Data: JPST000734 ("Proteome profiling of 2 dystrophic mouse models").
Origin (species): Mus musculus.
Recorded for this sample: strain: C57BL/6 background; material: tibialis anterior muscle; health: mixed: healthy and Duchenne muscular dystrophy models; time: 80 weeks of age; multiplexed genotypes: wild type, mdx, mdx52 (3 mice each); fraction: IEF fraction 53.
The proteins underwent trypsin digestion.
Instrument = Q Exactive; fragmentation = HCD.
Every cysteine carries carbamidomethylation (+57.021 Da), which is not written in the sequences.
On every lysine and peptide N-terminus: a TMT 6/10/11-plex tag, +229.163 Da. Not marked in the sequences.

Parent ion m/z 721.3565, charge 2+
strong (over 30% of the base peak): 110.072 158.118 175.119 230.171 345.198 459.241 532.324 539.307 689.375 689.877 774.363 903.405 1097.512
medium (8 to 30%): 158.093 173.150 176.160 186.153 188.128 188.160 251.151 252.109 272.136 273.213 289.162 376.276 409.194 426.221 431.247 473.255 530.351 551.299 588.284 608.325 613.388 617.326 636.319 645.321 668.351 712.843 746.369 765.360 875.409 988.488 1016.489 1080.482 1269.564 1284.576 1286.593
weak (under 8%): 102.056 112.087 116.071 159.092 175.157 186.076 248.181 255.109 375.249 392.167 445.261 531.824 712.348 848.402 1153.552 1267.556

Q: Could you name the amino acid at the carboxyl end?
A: R = arginine.

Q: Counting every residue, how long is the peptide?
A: 9 residues in total.

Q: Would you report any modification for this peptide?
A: No, none to report.

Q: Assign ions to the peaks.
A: 102.056 = immonium E, 110.072 = immonium H, 112.087 = immonium R-NH3, 158.093 = y1-NH3+, 159.092 = immonium W, 175.119 = y1+, 230.171 = tag ion, 251.151 = int(LH), 252.109 = int(HN), 272.136 = y2-NH3+, 289.162 = y2+, 345.198 = b1+, 409.194 = y3-NH3+, 426.221 = y3+, 431.247 = a2+, 459.241 = b2+, 539.307 = y4+, 617.326 = a3+, 645.321 = b3+, 668.351 = y5+, 712.348 = precursor-H2O++, 712.843 = precursor-NH3++, 746.369 = a4+, 774.363 = b4+, 875.409 = a5+, 903.405 = b5+, 988.488 = a6+, 1016.489 = b6+, 1080.482 = y8-NH3+, 1097.512 = y8+, 1153.552 = b7+

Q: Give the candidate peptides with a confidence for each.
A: DNWEELHNR 99%